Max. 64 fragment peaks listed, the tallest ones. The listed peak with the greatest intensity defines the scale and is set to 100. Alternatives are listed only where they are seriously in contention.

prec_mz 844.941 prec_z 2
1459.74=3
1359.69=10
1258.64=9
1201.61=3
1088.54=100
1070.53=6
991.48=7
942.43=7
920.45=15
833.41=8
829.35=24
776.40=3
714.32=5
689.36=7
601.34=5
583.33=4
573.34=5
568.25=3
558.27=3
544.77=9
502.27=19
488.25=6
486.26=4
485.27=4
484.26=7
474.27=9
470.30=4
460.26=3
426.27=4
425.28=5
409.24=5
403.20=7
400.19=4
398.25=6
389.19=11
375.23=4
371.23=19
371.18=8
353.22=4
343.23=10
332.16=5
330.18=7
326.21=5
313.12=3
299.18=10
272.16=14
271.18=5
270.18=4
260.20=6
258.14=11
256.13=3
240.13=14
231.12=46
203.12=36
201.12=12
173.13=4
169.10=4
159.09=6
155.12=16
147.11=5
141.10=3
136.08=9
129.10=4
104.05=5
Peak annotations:
147.11  y1
260.20  y2
375.23  y3
689.36  y5
776.40  y6
833.41  y7
920.45  y8
991.48  y9
1088.54  y10
544.77  y10^2
1201.61  y11
1258.64  y12
1359.69  y13
231.12  b2
330.18  b3
488.25  b5
601.34  b6
129.10  y1-18
485.27  y4-18
486.26  y4-17
1070.53  y10-18
583.33  b6-18
203.12  a2
460.26  a5
573.34  a6
141.10  PA-28 internal
169.10  PA internal
173.13  VT-28 internal
201.12  VT internal
240.13  VTG-18 internal
256.13  PAS internal
258.14  VTG internal
272.16  TGL internal
332.16  MVT internal
371.23  VTGL internal
389.19  MVTG internal
400.19  PASGS internal
104.05  imm M
159.09  imm W
Top hit: VMVTGLPASGSWQDLK
Posterior probability: 0.99
Backbone bonds with an ion: 13 of 15
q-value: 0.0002

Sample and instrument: The sample comes from Drosophila melanogaster. The digesting enzyme was trypsin. Instrument: Q Exactive (fragmentation by HCD).